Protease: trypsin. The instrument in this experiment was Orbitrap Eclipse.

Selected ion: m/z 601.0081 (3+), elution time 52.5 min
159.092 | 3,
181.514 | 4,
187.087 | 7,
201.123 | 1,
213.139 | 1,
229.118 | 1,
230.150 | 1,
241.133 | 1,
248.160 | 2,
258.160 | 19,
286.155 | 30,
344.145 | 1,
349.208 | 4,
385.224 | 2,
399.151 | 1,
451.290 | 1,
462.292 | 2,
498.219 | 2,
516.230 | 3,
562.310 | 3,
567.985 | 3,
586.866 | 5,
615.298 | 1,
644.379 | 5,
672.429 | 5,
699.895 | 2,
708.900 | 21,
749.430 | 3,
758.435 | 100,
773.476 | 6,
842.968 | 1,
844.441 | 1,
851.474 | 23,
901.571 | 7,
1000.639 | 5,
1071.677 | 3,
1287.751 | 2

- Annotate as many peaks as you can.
  248.160 (y2), 349.208 (y3), 462.292 (y4), 672.429 (y6), 773.476 (y7), 901.571 (y8), 451.290 (y8++), 1000.639 (y9), 1071.677 (y10), 586.866 (y11++), 1287.751 (y12), 644.379 (y12++), 708.900 (y13++), 758.435 (y14++), 851.474 (y15++), 567.985 (y15+++), 286.155 (b2), 385.224 (b3), 230.150 (y2-H2O), 699.895 (y13-H2O++), 749.430 (y14-H2O++), 842.968 (y15-NH3++), 258.160 (a2), 201.123 (internal VE-CO), 229.118 (internal VE), 344.145 (internal VED), 159.092 (immonium W)

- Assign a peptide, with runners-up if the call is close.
  VWVEDTAVKTPILTTK 99%